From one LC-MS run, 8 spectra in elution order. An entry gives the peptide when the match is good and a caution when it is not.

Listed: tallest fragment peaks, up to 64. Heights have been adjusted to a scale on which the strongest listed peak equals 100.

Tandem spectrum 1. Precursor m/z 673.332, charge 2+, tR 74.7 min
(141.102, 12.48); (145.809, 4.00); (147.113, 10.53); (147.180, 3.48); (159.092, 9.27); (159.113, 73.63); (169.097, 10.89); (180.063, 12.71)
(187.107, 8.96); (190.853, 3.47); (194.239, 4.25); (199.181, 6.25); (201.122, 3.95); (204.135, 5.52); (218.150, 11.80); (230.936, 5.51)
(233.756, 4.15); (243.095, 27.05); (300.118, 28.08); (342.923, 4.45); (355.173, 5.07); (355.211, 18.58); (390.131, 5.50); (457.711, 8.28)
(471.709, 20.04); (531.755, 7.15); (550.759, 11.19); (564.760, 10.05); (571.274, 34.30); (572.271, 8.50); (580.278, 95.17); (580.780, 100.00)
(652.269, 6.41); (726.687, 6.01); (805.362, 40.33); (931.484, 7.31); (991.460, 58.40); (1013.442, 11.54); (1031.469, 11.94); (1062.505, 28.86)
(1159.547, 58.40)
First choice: SVPAWLEADHAK, carrying a sodium ion in place of a proton (+21.982 Da) at an undetermined site
Certainty: tentative
Peaks accounted for: 580.780 = y10^2+i, 580.278 = y10^2, 159.113 = a2, 991.460 = b9, 1159.547 = y10, 571.274 = y10-H2O^2, 1062.505 = y9, 355.211 = y3, 218.150 = y2, 169.097 = b2-H2O, 147.113 = y1, 564.760 = b10^2, 159.092 = imm W, 187.107 = b2, 531.755 = y9^2, 201.122 = y2-NH3

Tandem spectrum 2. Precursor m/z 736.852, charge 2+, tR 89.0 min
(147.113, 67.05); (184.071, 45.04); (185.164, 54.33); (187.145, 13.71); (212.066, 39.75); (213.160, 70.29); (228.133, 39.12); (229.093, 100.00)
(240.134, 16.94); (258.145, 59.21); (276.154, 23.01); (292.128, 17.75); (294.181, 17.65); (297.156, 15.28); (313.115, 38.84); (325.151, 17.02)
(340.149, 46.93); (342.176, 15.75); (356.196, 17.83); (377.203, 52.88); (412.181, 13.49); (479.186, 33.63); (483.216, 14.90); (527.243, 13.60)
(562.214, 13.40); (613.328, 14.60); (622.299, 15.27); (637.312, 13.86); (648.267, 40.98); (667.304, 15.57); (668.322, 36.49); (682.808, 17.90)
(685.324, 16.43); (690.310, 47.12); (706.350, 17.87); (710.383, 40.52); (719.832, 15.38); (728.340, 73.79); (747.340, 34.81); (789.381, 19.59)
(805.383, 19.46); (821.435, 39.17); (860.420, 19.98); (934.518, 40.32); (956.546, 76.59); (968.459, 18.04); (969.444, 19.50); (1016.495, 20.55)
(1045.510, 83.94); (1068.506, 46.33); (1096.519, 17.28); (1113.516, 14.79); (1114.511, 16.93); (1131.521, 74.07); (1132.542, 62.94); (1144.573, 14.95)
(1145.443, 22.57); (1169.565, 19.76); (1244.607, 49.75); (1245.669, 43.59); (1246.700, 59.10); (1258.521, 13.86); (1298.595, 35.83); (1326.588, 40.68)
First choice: NNLDNLVYQTEK + a sodium ion in place of a proton (+21.982 Da) (site open)
Certainty: good
Species: Bdellovibrio bacteriovorus
Peaks accounted for: 229.093 = b2, 1131.521 = y9, 728.340 = parent-NH3^2, 147.113 = y1, 258.145 = y2-H2O, 377.203 = y3, 1244.607 = y10, 1068.506 = a9, 1326.588 = b11, 212.066 = b2-NH3, 668.322 = y5, 1298.595 = a11, 479.186 = b4, 276.154 = y2, 805.383 = b7, 968.459 = b8, 1096.519 = b9, 325.151 = b3-NH3, 1114.511 = y9-NH3, 342.176 = b3, 1113.516 = y9-H2O

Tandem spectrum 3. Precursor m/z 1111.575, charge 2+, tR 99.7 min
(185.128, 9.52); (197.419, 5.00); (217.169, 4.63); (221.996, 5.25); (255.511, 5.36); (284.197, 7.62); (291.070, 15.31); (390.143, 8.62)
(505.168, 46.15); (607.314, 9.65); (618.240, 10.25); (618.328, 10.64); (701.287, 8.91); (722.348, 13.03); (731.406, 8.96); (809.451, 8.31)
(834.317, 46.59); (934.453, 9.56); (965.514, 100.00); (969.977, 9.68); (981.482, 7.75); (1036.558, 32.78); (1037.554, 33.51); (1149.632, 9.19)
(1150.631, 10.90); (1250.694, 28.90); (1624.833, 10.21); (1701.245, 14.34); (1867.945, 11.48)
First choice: IAVAGGQENMTLAPHLLENSR isolated at M+1
Certainty: fair
Runners-up: IAVAGGQ[+0.9840]ENMTLAPHLLENSR [speculative]
Either deamidation, or the instrument picked a heavier isotope.
Peaks accounted for (best match): 965.514 = y8, 1037.554 = y9+i, 1036.558 = y9, 1250.694 = y11, 1150.631 = y10+i, 618.328 = y5, 1624.833 = y14, 185.128 = b2, 1149.632 = y10, 731.406 = y6, 284.197 = b3

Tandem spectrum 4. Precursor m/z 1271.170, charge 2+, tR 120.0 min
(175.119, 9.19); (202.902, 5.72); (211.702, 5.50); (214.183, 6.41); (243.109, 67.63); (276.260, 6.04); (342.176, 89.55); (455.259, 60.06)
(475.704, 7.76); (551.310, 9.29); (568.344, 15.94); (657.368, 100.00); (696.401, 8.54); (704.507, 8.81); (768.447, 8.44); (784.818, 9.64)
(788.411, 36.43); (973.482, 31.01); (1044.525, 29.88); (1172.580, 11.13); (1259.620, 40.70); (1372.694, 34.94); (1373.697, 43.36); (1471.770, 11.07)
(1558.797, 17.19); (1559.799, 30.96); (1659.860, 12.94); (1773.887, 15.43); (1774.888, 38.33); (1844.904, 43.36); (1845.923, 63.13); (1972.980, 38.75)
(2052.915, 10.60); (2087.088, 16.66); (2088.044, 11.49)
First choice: NQVLLQANTSVLSQANAMPNSALR isolated at M+1
Certainty: firm
Formula: C106H182N34O36S
Peaks accounted for: 657.368 = y6, 342.176 = b3, 243.109 = b2, 1845.923 = y18+i, 455.259 = b4, 1373.697 = y13+i, 1844.904 = y18, 1259.620 = y12, 1972.980 = y19, 1774.888 = y17+i, 788.411 = y7, 1372.694 = y13, 973.482 = y9, 1559.799 = y15+i, 1044.525 = y10, 1558.797 = y15, 568.344 = b5, 1773.887 = y17, 1659.860 = y16, 1172.580 = y11, 1471.770 = y14, 551.310 = b5-NH3, 175.119 = y1, 696.401 = b6

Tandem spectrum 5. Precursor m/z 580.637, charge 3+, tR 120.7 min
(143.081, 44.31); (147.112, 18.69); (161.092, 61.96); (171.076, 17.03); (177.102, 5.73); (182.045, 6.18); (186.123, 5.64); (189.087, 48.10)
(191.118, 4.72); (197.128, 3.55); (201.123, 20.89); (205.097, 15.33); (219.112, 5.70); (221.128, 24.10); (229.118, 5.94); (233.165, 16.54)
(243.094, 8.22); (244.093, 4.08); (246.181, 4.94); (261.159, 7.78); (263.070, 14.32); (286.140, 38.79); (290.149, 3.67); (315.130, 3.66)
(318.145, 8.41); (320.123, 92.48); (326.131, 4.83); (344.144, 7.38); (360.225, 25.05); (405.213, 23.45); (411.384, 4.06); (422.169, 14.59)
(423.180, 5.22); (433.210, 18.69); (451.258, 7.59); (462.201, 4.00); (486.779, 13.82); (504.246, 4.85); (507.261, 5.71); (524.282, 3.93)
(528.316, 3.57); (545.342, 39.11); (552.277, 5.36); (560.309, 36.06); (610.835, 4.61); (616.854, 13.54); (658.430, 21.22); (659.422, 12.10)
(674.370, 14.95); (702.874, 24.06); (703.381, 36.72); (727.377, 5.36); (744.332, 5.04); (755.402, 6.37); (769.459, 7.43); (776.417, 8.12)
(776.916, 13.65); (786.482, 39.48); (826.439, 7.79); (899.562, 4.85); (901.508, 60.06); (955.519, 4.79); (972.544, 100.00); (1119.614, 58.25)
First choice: STFGDLFADQLK[+57.0215]NVK
Certainty: good
Formula: C78H122N20O25
Peaks accounted for: 972.544 = y8, 320.123 = int. FGD, 161.092 = a2, 901.508 = y7, 1119.614 = y9, 189.087 = b2, 786.482 = y6, 545.342 = y4, 286.140 = int. GDL, 703.381 = y12^2+i, 560.309 = y9^2, 360.225 = y3, 702.874 = y12^2, 658.430 = y5, 201.123 = int. DL-CO, 147.112 = y1, 433.210 = int. FGDL, 171.076 = b2-H2O, 233.165 = int. LF-CO, 205.097 = int. FG, 674.370 = y11^2, 486.779 = y8^2, 776.916 = y13^2+i, 616.854 = y10^2, 318.145 = b3-H2O, 776.417 = y13^2, 261.159 = int. LF, 451.258 = y7^2, 769.459 = y6-NH3, 229.118 = int. DL, 177.102 = int. FG-CO, 219.112 = int. FA, 246.181 = y2, 955.519 = y8-NH3, 191.118 = int. FA-CO, 244.093 = int. DQ, 462.201 = int. FADQ, 315.130 = int. ADQ, 528.316 = y4-NH3

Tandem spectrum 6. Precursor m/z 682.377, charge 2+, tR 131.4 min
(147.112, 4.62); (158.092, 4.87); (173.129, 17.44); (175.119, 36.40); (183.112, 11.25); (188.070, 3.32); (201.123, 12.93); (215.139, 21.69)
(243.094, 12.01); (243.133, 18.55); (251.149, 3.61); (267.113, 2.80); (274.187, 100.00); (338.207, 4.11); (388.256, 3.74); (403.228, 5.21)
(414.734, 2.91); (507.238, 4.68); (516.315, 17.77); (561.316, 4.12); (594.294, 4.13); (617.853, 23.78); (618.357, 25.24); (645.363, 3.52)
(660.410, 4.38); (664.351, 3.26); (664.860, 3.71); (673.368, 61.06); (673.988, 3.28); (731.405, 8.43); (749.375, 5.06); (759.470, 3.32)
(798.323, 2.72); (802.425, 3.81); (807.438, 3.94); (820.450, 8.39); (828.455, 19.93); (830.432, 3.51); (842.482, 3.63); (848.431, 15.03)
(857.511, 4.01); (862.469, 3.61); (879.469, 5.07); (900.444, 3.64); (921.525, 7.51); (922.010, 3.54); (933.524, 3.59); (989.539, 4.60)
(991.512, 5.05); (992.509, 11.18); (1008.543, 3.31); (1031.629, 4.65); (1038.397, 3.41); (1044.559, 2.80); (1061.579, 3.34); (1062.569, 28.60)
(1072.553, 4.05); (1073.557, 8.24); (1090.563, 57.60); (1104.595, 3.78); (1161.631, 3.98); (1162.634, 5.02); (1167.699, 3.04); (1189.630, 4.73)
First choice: ELLELVELEVR and a sodium ion in place of a proton (+21.982 Da), position not fixed by the fragments
Certainty: good
Species: Bdellovibrio bacteriovorus
Peaks accounted for: 274.187 = y2, 673.368 = parent-H2O^2, 1090.563 = b9, 175.119 = y1, 1062.569 = a9, 618.357 = y10^2+i, 617.853 = y10^2, 215.139 = a2, 243.133 = b2, 516.315 = y4, 848.431 = b7, 403.228 = y3, 991.512 = y8-NH3, 1162.634 = a10+i, 158.092 = y1-NH3, 1189.630 = b10, 507.238 = b4, 561.316 = y9^2, 338.207 = b3-H2O, 1072.553 = b9-H2O, 857.511 = y7, 1161.631 = a10, 1104.595 = y9-NH3, 645.363 = y5, 830.432 = b7-H2O, 1008.543 = y8

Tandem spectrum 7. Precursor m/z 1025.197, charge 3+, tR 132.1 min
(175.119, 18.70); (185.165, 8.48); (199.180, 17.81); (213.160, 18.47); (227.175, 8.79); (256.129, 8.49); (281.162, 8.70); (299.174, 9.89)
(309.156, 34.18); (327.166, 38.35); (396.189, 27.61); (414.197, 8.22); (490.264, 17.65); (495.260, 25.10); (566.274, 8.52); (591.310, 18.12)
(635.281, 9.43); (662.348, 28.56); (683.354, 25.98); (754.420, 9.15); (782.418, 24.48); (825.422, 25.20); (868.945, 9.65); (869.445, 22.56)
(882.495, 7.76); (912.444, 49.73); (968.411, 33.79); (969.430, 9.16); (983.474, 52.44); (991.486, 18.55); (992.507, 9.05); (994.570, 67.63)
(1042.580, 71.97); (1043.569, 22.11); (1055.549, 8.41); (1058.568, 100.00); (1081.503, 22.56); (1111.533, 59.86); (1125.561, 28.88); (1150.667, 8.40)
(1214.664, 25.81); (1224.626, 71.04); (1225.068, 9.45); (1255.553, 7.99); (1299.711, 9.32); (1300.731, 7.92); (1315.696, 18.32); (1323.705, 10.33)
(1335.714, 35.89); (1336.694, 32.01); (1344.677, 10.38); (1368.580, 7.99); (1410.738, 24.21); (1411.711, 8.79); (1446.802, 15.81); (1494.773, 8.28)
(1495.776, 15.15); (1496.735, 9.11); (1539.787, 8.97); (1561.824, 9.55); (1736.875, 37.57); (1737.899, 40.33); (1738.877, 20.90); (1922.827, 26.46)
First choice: APQTWVVVEDPIPTGASVIQASYATSVER isolated at M+2
Certainty: firm
Formula: C137H215N35O45; Species: Bdellovibrio bacteriovorus
Peaks accounted for: 1224.626 = y11, 1111.533 = y10, 983.474 = y9, 912.444 = y8, 327.166 = int. PQT, 1736.875 = y17, 1335.714 = b12, 309.156 = int. PQT-H2O, 1125.561 = b10, 662.348 = y6, 683.354 = b6, 825.422 = y7, 782.418 = b7, 1410.738 = y13, 869.445 = y17^2+i, 175.119 = y1, 591.310 = y5, 490.264 = y4, 1323.705 = y12, 868.945 = y17^2, 992.507 = b9-H2O, 566.274 = b5-H2O, 256.129 = int. PTG, 414.197 = int. PTGAS

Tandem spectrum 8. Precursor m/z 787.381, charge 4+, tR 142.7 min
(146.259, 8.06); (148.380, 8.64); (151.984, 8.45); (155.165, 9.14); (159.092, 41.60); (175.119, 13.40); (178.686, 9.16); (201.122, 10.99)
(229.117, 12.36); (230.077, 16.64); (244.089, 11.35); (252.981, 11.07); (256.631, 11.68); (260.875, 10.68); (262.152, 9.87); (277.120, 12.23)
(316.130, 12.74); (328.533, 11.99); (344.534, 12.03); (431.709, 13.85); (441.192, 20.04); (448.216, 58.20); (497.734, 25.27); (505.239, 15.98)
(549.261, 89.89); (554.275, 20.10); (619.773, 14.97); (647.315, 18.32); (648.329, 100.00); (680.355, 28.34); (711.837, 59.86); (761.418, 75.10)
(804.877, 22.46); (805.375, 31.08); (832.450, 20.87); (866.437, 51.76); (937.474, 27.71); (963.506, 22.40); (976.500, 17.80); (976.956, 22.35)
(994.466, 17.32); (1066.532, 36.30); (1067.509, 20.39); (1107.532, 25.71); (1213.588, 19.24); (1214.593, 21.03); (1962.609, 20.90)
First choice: FGVHDMHGLIWEWVEDFNTALVTGESR isolated at M+1
Certainty: firm
Formula: C143H205N37O42S; Species: Bdellovibrio bacteriovorus
Peaks accounted for: 648.329 = y6, 549.261 = y5, 761.418 = y7, 711.837 = b12^2, 448.216 = y4, 159.092 = imm W, 805.375 = b13^2+i, 497.734 = b9^2, 804.877 = b13^2, 832.450 = y8, 1067.509 = y18-H2O^2, 554.275 = b10^2, 441.192 = b8^2, 647.315 = b11^2, 994.466 = b9, 175.119 = y1, 316.130 = int. WE, 229.117 = int. VE, 262.152 = y2

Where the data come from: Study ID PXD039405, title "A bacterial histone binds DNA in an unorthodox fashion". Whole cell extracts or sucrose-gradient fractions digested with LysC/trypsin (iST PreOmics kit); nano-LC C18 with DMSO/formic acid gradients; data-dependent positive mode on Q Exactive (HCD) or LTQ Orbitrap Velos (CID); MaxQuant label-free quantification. The protease used was trypsin. Fragmentation method: HCD.